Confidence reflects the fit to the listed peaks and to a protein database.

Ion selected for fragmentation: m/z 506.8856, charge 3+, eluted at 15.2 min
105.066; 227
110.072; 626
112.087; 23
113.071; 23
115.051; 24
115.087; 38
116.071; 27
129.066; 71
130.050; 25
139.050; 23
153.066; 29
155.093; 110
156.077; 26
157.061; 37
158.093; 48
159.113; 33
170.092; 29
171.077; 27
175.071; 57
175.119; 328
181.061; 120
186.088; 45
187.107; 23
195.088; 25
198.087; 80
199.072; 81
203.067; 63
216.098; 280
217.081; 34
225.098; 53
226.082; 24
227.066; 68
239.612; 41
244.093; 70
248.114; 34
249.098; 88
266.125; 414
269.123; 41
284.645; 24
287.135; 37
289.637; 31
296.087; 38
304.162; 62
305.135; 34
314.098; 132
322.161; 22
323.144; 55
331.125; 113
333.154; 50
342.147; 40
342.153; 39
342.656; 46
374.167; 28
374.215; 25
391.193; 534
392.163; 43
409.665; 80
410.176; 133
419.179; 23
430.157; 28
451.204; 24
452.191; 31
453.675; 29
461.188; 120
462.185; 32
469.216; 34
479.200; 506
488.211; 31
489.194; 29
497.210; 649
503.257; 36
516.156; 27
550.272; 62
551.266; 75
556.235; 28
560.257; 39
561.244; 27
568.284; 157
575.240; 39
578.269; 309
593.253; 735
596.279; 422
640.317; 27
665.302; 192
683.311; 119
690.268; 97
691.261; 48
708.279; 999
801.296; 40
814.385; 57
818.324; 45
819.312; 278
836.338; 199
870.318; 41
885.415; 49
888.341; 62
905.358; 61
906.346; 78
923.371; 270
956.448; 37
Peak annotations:
H immonium: 110.072
R-NH3 immonium: 112.087
internal SS-H2O: 157.061
y1-NH3+: 158.093
internal SV-CO: 159.113
internal SS: 175.071
y1+: 175.119
internal QG: 186.088
internal SV: 187.107
internal SQ-H2O: 198.087
internal SE-H2O: 199.072
internal DS: 203.067
internal SQ: 216.098
internal SE: 217.081
internal QD: 244.093
b2-H2O+: 248.114
b2-NH3+: 249.098
b2+: 266.125
y2-NH3+: 287.135
b6-H2O++: 289.637
y2+: 304.162
b3-H2O+: 305.135
b3+: 323.144
internal SQD: 331.125
b7-H2O++: 333.154
y3-NH3+: 374.167
y3+: 391.193
b4-H2O+: 392.163
y7-H2O++: 409.665
b4+: 410.176
y8-NH3++: 453.675
y8++: 462.185
a5+: 469.216
b5-H2O+: 479.200
y4-H2O+: 488.211
y4-NH3+: 489.194
b5+: 497.210
a6+: 568.284
y5-H2O+: 575.240
b6-H2O+: 578.269
y5+: 593.253
b6+: 596.279
b7-H2O+: 665.302
b7+: 683.311
y6-H2O+: 690.268
y6+: 708.279
y7-H2O+: 818.324
y7-NH3+: 819.312
y7+: 836.338
y8-H2O+: 905.358
y8-NH3+: 906.346
y8+: 923.371
Peptide: HQGSSVSQDSDSER
Confidence: 0.99
Modifications: none | Elemental formula: C57H91N21O28 | Share of listed intensity explained: 79% | Organism: Homo sapiens | Measured neutral mass: 1517.635 Da | Stretches of unproven order: H1-Q2, S10-D11

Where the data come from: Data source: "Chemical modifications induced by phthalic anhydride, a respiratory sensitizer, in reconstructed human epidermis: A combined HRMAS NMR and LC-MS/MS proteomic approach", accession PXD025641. The biological source of the sample is Homo sapiens. Experimental condition: material: reconstructed human epidermis; treatment: phthalic anhydride (13C). Proteins were subjected to digestion with trypsin. Mass spectrometer: Q Exactive HF.